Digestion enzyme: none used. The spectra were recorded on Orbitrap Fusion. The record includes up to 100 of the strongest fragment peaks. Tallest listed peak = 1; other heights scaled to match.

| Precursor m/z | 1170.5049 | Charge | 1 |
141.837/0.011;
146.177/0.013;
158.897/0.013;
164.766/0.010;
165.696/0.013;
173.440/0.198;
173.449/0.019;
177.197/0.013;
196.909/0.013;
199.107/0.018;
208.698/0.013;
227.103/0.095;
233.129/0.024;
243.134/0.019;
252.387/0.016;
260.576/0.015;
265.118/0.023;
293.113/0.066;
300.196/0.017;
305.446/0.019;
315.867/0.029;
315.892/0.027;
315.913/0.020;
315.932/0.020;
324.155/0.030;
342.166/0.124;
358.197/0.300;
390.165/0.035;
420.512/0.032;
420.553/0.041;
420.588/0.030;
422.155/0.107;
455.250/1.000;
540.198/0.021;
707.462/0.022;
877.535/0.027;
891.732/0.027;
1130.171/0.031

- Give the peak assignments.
  199.107 int. PE-CO, 227.103 int. PE, 243.134 y2-H2O, 265.118 a2, 293.113 b2, 324.155 int. PPE, 358.197 y3, 422.155 b3, 455.250 y4

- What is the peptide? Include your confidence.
  * YEEMYPPEI - very high